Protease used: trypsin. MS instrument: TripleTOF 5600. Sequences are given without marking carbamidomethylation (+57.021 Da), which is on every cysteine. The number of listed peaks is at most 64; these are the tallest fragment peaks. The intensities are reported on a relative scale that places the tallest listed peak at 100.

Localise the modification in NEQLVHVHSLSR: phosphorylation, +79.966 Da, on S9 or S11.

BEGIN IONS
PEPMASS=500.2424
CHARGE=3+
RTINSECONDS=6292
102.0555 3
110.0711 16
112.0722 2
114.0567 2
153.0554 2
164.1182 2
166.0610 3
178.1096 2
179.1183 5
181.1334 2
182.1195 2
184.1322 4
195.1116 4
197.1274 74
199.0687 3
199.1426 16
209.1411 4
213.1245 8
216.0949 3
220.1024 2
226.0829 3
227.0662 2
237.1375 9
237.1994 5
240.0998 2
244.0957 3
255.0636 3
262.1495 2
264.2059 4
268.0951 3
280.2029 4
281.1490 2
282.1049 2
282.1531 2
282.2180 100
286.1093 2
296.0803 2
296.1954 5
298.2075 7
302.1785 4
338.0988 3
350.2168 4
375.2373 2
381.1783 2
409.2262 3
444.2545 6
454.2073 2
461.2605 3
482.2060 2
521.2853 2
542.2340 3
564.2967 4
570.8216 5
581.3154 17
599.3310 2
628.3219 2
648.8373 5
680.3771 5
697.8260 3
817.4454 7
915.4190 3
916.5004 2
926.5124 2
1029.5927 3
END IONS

What is seen for y2 at 262.1495 and y3 at 375.2373 fits S9 and does not fit S11. Modified at S9: NEQLVHVHS[Phospho]LSR.

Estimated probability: 0.98
Peak assignments:
- 262.1495: y2
- 375.2373: y3
- 542.2340: y4
- 915.4190: y7
- 564.2967: y9²⁺
- 628.3219: y10²⁺
- 244.0957: b2
- 179.1183: y3-H2O²⁺
- 444.2545: y4-H3PO4
- 581.3154: y5-H3PO4
- 680.3771: y6-H3PO4
- 381.1783: y6-NH3²⁺
- 817.4454: y7-H3PO4
- 409.2262: y7-H3PO4²⁺
- 916.5004: y8-H3PO4
- 1029.5927: y9-H3PO4
- 226.0829: b2-H2O
- 227.0662: b2-NH3
- 216.0949: a2
- 102.0555: imm. E
- 110.0711: imm. H